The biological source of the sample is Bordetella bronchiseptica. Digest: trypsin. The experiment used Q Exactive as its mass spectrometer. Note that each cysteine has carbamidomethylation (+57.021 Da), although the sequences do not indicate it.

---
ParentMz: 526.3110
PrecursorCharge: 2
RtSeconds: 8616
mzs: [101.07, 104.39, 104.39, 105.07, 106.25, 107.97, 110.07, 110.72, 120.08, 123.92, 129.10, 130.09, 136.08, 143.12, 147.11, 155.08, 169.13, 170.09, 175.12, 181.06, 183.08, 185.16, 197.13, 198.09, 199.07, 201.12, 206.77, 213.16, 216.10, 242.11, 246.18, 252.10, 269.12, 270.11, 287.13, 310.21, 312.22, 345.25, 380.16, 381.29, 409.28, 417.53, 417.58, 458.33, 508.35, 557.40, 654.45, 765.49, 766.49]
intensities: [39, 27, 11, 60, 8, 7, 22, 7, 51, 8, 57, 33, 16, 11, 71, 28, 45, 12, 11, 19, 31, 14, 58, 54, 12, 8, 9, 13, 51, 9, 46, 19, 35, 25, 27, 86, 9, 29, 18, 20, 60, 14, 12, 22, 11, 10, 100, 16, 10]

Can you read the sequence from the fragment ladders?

Taking the precursor at m/z 526.3110 with its charge of 2+, we get a neutral mass of 1050.607 Da.

y series, reading in from the C-terminus, initial value water plus a proton (19.018):
y1 147.11: +128.09 = K
y2 246.18: +99.07 = V
y3 345.25: +99.07 = V
y4 458.33: +113.08 = L/I
y5 557.40: +99.07 = V
y6 654.45: +97.05 = P
Beyond the last y ion, up to the whole peptide (MH+): 397.16 = an unresolved gap

b-ion series, N-terminus onward, starting at 1.007 (a proton):
b(n) 183.08: +182.07 = an unresolved gap
b(n) 270.11: +87.03 = S

Joining the ladders at b 270.11 and y 654.45: 128.06 = Q

These singly charged ions give only part of the sequence: <gap 182.07>SQPVLVVK. Read L as L or I.

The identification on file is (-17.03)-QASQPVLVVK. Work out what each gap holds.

(-17.03)-QA accounts for the 182.07 gap (calc. 182.069).
The peptide's calculated mass is 1050.607 Da.

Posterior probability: 99%
Annotated peaks: 654.45 (y6), 310.21 (internal-PVL), 147.11 (y1), 409.28 (internal-PVLV), 129.10 (y1-H2O), 246.18 (y2), 101.07 (imm. Q), 269.12 (internal-ASQ-H2O), 130.09 (y1-NH3), 183.08 (b2), 345.25 (y3), 155.08 (a2), 287.13 (internal-ASQ), 270.11 (b3), 458.33 (y4), 252.10 (b3-H2O), 380.16 (b4-H2O), 765.49 (y7-NH3), 508.35 (internal-PVLVV), 557.40 (y5), 242.11 (a3)